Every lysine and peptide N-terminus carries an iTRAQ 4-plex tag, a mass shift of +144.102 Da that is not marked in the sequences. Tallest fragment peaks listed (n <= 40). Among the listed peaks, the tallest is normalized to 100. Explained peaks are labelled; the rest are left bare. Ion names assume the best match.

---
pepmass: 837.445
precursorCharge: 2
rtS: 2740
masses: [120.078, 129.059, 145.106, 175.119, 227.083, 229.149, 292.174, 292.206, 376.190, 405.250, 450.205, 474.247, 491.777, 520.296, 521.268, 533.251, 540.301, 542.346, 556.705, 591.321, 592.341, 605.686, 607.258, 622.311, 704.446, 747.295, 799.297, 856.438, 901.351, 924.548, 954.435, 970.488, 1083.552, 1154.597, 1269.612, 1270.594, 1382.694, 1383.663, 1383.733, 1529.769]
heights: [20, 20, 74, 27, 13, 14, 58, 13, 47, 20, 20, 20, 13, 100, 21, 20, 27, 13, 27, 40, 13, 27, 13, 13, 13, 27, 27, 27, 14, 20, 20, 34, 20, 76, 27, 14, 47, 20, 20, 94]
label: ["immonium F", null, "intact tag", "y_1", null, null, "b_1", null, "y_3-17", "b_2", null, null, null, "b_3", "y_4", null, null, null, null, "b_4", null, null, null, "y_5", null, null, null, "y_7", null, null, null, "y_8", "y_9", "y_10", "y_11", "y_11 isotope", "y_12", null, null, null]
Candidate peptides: {"FLDALNSFTQFAR": 0.99}
Modified residues: only the fixed ones; Chemical formula: C75[13C]3H116N19[15N]O21; Explained intensity: 57%; Residues whose order the peaks leave open: S7-F8, Q10-A12

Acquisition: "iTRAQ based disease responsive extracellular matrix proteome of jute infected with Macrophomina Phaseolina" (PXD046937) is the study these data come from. organism=Corchorus olitorius. Digested with trypsin. The measurements were made on TripleTOF 6600.